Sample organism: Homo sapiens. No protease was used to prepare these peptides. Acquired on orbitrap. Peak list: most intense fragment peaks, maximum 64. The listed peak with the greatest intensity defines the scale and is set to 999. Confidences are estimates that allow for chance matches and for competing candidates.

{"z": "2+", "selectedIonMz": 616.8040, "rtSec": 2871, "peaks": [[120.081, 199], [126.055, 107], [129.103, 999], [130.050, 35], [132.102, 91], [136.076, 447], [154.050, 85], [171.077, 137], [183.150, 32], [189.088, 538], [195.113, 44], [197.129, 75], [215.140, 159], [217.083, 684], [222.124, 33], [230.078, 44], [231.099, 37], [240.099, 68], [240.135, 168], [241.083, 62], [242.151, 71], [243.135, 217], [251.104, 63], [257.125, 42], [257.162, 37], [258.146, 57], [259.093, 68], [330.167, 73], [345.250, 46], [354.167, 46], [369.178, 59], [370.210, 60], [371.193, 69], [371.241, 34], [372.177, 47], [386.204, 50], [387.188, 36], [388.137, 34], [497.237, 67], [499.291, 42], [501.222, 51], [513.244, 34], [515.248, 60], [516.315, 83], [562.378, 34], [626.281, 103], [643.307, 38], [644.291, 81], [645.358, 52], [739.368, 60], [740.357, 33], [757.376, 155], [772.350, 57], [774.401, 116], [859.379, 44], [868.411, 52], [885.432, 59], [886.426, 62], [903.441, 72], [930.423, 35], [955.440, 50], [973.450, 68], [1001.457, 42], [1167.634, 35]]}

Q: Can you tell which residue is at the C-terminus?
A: The residue is leucine or isoleucine (L/I).

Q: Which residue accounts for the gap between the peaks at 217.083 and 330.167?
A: That is a gap of 113.084, so it matches leucine or isoleucine (L/I) (residue mass 113.084).

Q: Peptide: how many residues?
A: Peptide length = 10 residues.

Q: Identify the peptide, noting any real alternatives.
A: SELEEEKQQL (firm)

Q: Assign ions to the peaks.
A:
| m/z | ion |
|---|---|
| 217.083 | b2 |
| 189.088 | a2 |
| 243.135 | y2-NH3 |
| 757.376 | y6-NH3 |
| 774.401 | y6 |
| 132.102 | y1 |
| 516.315 | y4 |
| 330.167 | b3 |
| 903.441 | y7 |
| 242.151 | y2-H2O |
| 371.193 | y3-NH3 |
| 973.450 | b8 |
| 886.426 | y7-NH3 |
| 370.210 | y3-H2O |
| 515.248 | internal EEKQ |
| 885.432 | y7-H2O |
| 369.178 | internal EEK-H2O |
| 645.358 | y5 |
| 501.222 | internal ELEE |
| 955.440 | b8-H2O |
| 386.204 | internal EKQ |
| 372.177 | internal ELE |
| 354.167 | internal ELE-H2O |
| 499.291 | y4-NH3 |
| 387.188 | internal EEK |
| 388.137 | internal EEE |

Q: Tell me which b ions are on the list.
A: b2, b3 and b8.